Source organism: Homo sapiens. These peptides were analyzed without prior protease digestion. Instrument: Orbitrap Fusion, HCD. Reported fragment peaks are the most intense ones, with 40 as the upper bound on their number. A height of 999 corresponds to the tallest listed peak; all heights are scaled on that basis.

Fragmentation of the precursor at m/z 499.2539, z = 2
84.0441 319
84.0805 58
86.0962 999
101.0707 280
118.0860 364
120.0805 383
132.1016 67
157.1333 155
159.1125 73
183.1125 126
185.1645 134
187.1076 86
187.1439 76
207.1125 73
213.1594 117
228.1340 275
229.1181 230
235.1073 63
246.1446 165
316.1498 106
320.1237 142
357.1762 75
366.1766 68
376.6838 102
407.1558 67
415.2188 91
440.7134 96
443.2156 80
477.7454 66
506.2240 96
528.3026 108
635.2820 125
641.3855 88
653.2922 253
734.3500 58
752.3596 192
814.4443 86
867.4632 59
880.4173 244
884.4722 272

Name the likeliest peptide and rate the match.
#1 VSFGDFVQV	confident, 99%

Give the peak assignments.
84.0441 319 immonium Q-NH3
84.0805 58 unassigned
86.0962 999 unassigned
101.0707 280 immonium Q
118.0860 364 y1
120.0805 383 immonium F
132.1016 67 unassigned
157.1333 155 unassigned
159.1125 73 a2
183.1125 126 unassigned
185.1645 134 unassigned
187.1076 86 b2
187.1439 76 unassigned
207.1125 73 unassigned
213.1594 117 unassigned
228.1340 275 y2-H2O
229.1181 230 y2-NH3
235.1073 63 unassigned
246.1446 165 y2
316.1498 106 unassigned
320.1237 142 internal-FGD
357.1762 75 unassigned
366.1766 68 unassigned
376.6838 102 unassigned
407.1558 67 internal-SFGD
415.2188 91 unassigned
440.7134 96 unassigned
443.2156 80 unassigned
477.7454 66 unassigned
506.2240 96 b5
528.3026 108 unassigned
635.2820 125 b6-H2O
641.3855 88 unassigned
653.2922 253 b6
734.3500 58 b7-H2O
752.3596 192 b7
814.4443 86 unassigned
867.4632 59 unassigned
880.4173 244 b8
884.4722 272 unassigned

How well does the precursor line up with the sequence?
Calc. m/z 499.2531, error +1.6 ppm.

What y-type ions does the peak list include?
y1 and y2.

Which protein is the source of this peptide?
Syntaxin-binding protein 4 (STXBP4, Q6ZWJ1), residues 251 to 259.